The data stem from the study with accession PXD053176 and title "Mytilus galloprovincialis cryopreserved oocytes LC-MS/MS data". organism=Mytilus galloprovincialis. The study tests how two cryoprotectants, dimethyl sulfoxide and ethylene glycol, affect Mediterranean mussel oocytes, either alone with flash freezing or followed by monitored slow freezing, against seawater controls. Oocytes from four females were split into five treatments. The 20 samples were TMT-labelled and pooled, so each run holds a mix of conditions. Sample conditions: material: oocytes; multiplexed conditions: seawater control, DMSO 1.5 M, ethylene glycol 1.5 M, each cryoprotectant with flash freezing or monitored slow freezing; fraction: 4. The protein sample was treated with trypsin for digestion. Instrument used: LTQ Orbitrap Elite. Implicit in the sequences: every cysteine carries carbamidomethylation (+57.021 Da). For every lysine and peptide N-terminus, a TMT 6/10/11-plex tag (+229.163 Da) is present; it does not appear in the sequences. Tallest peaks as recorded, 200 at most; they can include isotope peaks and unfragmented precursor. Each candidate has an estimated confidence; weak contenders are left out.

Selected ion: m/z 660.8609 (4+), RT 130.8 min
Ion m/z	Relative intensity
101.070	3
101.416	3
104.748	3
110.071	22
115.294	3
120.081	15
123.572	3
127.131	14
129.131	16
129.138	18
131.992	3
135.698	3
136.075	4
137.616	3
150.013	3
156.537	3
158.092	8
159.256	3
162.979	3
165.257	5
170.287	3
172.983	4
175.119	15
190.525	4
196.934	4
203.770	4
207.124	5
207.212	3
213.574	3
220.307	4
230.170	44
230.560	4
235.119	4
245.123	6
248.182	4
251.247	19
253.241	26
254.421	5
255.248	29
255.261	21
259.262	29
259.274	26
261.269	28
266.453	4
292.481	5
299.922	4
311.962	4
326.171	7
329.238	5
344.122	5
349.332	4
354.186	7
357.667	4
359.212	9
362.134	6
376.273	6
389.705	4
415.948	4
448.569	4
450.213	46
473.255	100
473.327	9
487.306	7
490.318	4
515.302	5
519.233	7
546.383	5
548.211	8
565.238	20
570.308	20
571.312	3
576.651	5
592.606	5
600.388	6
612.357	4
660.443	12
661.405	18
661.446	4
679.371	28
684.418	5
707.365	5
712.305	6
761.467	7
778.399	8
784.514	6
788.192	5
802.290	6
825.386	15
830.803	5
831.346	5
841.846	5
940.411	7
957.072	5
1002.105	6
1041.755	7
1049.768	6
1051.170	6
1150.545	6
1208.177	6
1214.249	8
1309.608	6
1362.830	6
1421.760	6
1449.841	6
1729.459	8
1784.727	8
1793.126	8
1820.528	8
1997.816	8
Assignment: ENPHAIIKEPIDIFN(+0.98)GMSR
Match probability: 99%
Not ruled out: -
Monoisotopic mass: 2639.4147 Da
Protein: Succinate--CoA ligase [ADP-forming] subunit beta, mitochondrial (MGAL_10B061959, A0A8B6DSZ3)
Residues: 206-224
Organism: Mytilus galloprovincialis
Measured neutral mass: 2639.414 Da
Peak labels: y1 +R = 175.119 | y4 +GMS = 450.213 | y5 +N(+0.98) = 565.238 | y6 +F = 712.305 | y7 +I = 825.386 | y8 +D = 940.411 | y10 +PI = 1150.545 | y18++++ = 571.312 | b1 +E = 359.212 | b2 +N = 473.255 | b3 +P = 570.308 | b4 +H = 707.365 | b4++ = 354.186 | b5 +A = 778.399 | b5++ = 389.705 | y1-NH3 = 158.092 | y2-NH3 = 245.123 | y5-NH3 = 548.211 | a4 = 679.371 | int. PID = 326.171 | int. IKE = 600.388 | immonium H = 110.071 | immonium F = 120.081 | cleaved tag = 230.170 | reporter = 127.131 | reporter = 129.131 | reporter = 129.138